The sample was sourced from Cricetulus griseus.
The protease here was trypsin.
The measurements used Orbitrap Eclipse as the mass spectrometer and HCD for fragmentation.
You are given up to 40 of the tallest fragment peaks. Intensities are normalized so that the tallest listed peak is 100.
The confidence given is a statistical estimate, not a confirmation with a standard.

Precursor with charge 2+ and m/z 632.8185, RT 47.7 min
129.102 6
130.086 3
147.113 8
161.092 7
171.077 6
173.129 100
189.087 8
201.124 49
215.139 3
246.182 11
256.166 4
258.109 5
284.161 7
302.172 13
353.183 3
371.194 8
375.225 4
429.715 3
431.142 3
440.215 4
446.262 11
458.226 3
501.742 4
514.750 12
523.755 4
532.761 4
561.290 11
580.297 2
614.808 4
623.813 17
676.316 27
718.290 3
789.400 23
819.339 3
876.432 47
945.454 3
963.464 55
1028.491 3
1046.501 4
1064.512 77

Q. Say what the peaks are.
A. 147.113 = y1+ +K, 246.182 = y2+ +V, 375.225 = y3+ +E, 446.262 = y4+ +A, 561.290 = y5+ +D, 676.316 = y6+ +D, 789.400 = y7+ +L, 876.432 = y8+ +S, 963.464 = y9+ +S, 1064.512 = y10+ +T, 532.761 = y10++, 201.124 = b2+ +SL, 302.172 = b3+ +T, 129.102 = y1-H2O+, 130.086 = y1-NH3+, 429.715 = y8-H2O++, 945.454 = y9-H2O+, 1046.501 = y10-H2O+, 523.755 = y10-H2O++, 580.297 = y11-H2O++, 284.161 = b3-H2O+, 371.194 = b4-H2O+, 458.226 = b5-H2O+, 173.129 = a2+, 623.813 = p-H2O++, 161.092 = int TS-CO, 171.077 = int TS-H2O, 189.087 = int TS, 215.139 = int LT, 431.142 = int DDAE

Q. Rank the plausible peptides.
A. SLTSSLDDAEVK (prob. 99%)

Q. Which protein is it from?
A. Vesicle-associated membrane protein-associated protein B (I79_002227, G3GWU4), residues 165 to 176 (shared; other genes: 1).

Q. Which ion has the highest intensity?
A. The ion observed at m/z 173.129 is a2+. It represents the first 2 residues (SL), charge 1+, minus CO.

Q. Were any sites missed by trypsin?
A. The peptide contains none.

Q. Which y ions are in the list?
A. y1, y2, y3, y4, y5, y6, y7, y8, y9 and y10.